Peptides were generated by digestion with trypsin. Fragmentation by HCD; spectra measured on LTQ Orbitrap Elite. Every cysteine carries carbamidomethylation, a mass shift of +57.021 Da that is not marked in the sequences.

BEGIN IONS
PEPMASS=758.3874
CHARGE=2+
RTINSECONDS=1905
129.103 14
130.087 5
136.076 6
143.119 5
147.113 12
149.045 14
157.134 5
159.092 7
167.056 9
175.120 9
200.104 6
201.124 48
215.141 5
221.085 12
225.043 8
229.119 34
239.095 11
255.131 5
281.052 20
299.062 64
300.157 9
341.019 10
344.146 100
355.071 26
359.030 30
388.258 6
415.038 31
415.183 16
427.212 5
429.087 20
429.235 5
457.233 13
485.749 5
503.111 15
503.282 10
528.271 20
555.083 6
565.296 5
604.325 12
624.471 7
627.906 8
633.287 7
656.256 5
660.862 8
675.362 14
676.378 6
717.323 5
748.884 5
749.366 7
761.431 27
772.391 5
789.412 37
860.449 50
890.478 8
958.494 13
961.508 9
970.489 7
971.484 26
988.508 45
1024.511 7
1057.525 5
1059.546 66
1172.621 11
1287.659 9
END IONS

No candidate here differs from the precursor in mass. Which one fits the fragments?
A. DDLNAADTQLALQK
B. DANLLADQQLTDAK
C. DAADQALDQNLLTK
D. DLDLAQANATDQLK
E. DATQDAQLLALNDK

DLDLAQANATDQLK (D).

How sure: confident
Ion assignments:
  147.113 y1
  388.258 y3
  503.282 y4
  675.362 y6
  789.412 y7
  860.449 y8
  988.508 y9
  1059.546 y10
  1172.621 y11
  1287.659 y12
  229.119 b2
  344.146 b3
  457.233 b4
  528.271 b5
  129.103 y1-18
  130.087 y1-17
  772.391 y7-17
  970.489 y9-18
  971.484 y9-17
  485.749 y9-18(2+)
  201.124 a2
  429.235 a4
  200.104 AQ internal
  300.157 DLA internal